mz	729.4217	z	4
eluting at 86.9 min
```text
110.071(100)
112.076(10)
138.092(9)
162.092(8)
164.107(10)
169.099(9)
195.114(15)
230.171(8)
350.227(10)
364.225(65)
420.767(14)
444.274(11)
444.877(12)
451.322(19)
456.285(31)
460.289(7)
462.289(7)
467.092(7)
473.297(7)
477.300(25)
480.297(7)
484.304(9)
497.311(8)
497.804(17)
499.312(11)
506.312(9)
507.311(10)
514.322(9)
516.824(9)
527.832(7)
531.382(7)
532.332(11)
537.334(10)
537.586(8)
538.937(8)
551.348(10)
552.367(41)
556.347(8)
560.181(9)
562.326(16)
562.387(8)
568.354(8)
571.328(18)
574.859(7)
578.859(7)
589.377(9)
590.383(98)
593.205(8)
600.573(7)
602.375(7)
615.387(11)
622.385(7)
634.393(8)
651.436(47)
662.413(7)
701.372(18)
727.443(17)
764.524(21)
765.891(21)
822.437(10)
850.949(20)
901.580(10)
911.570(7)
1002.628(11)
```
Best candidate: (tmtpro)-TALHLATEMEELGLVTHLVTK(tmtpro)
Chance of being right: 99%
Modified residues: a TMTpro tag on the N-terminus and a TMTpro tag on K21
Elemental formula: C118[13C]14H222N28[15N]4O38S
Theoretical neutral mass: 2913.6495 Da
Intensity explained: 65%
Protein's organism: Homo sapiens
Neutral mass: 2913.658 Da
Peak labels:
451.322 → y1
552.367 → y2
651.436 → y3
764.524 → y4
901.580 → y5
1002.628 → y6
551.348 → y7²⁺
477.300 → b2
590.383 → b3
727.443 → b4
364.225 → b4²⁺
420.767 → b5²⁺
911.570 → b6
456.285 → b6²⁺
571.328 → b8²⁺
701.372 → b10²⁺
765.891 → b11²⁺
822.437 → b12²⁺
850.949 → b13²⁺
497.804 → b7-H2O²⁺
562.326 → b8-H2O²⁺
562.387 → a3
110.071 → imm H

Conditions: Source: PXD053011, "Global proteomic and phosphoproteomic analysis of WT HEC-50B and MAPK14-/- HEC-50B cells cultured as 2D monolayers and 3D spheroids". The biological source of the sample is Homo sapiens. The sample: strain: HEC-50B; material: cells; time: 12 days culture; extract: phosphopeptides (Fe-NTA enrichment); mixed conditions: wild type and MAPK14 knockout, 2D monolayer and 3D spheroid; fraction: 2. Protein digestion was performed with trypsin. Setup: Orbitrap Exploris 480, HCD.